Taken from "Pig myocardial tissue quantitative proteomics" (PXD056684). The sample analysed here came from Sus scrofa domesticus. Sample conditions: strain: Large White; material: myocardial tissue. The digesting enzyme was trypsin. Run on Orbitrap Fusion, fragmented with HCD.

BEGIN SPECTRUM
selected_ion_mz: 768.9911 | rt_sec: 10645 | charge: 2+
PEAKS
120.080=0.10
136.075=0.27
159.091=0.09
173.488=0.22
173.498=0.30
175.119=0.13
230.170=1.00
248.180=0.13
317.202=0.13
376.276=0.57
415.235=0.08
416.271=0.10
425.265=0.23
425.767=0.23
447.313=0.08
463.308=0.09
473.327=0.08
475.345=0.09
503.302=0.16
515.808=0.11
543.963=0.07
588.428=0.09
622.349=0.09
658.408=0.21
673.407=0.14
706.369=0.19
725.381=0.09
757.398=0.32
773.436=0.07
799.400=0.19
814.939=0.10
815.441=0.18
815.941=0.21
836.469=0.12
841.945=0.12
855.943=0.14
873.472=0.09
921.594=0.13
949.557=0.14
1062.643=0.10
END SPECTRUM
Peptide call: [+229.1629]-SVSIGYLLVK[+229.1629]
Probability correct: 99%
Calculated mass: 1535.9693 Da | Bond coverage: 9 of 9 | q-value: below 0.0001 | Residues the ladder does not order: none
Marked peaks:
cleaved tag 230.170
y1 376.276
immonium Y 136.075
b3 503.302
b7 949.557
b5 673.407
y6 921.594
b1 317.202
b6 836.469
b2 416.271
b8 1062.643
y2 475.345
y3 588.428